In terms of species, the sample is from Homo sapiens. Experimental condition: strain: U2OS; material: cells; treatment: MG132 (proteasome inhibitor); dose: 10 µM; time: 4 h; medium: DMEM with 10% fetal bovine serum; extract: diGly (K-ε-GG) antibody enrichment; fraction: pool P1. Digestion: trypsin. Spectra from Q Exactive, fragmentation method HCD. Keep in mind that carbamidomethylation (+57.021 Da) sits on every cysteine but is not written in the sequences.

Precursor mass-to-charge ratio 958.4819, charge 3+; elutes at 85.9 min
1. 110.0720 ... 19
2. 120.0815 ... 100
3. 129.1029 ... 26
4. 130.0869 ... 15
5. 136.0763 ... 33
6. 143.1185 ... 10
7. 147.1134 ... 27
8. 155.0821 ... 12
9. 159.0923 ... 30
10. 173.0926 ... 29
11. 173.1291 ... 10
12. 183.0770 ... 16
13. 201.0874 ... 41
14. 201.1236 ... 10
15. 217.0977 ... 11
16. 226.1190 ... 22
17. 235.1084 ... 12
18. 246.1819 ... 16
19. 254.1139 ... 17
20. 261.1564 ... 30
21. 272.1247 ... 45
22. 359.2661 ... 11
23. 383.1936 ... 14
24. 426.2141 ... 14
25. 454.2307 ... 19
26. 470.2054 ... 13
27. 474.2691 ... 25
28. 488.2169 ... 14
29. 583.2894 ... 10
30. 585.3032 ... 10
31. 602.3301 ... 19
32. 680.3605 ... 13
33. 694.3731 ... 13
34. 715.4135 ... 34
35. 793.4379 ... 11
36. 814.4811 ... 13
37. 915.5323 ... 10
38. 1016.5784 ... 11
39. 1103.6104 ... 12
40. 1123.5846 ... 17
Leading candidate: EAAFSLAEAK[GG]FTAGDFSTTVIQNVNK - probable
Molecular formula: C127H197N33O43
Calculated monoisotopic mass: 2872.4243 Da
Matched intensity: 66%
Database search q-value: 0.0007
Protein match: V-type proton ATPase subunit D (ATP6V1D, Q9Y5K8)
Location: 64-89
Order taken from the database: E1-A2, F4-F16, N23-V24
Fragment assignments: imm(F) at 120.08, y1-18 at 129.10, y1-17 at 130.09, y1 at 147.11, a2 at 173.09, internal-SL-28 at 173.13, b2-18 at 183.08, b2 at 201.09, internal-SL at 201.12, internal-FS-18 at 217.10, internal-FS at 235.11, b3-18 at 254.11, y2 at 261.16, b3 at 272.12, y4 at 474.27, b5-18 at 488.22, y5-17 at 585.30, y5 at 602.33, y6 at 715.41, y7 at 814.48, y8 at 915.53, y9 at 1016.58, y10 at 1103.61